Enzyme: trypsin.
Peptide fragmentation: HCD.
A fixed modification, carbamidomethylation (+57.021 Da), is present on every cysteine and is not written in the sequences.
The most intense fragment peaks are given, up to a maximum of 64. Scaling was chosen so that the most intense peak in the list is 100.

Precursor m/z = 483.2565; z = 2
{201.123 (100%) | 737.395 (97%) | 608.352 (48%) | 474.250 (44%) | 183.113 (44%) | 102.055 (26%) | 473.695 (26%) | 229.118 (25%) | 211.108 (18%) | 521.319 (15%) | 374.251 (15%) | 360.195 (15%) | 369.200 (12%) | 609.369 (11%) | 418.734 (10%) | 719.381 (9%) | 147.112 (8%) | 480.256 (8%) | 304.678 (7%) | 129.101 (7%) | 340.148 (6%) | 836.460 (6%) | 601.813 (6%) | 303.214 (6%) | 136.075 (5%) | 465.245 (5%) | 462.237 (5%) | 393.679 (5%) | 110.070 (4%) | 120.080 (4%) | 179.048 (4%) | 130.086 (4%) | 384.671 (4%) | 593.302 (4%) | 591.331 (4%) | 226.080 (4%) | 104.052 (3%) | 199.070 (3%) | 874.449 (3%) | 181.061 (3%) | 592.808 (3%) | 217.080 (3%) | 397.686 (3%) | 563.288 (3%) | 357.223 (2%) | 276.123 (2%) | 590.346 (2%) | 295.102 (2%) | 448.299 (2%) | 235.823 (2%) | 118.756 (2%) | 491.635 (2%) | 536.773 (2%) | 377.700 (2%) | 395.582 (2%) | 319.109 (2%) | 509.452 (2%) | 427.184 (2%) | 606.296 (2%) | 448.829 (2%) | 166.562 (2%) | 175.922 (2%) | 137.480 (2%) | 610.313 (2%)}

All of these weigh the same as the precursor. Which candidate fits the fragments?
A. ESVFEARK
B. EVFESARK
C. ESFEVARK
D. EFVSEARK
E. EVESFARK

E, peptide EVESFARK. b and y ion matches: 6 for A, 8 for B, 6 for C, 5 for D and 11 for E.

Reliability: 0.99
What each peak is: y1 = 147.112; y2 = 303.214; y3 = 374.251; y4 = 521.319; y5 = 608.352; y5++ = 304.678; y6 = 737.395; y6++ = 369.200; y7 = 836.460; y7++ = 418.734; b2 = 229.118; y1-H2O = 129.101; y1-NH3 = 130.086; y3-NH3 = 357.223; y5-H2O = 590.346; y6-H2O = 719.381; y6-H2O++ = 360.195; b2-H2O = 211.108; b3-H2O = 340.148; b4-H2O = 427.184; a1 = 102.055; a2 = 201.123; precursor-H2O++ = 474.250; internal-ES-H2O = 199.070; internal-ES = 217.080; imm. F = 120.080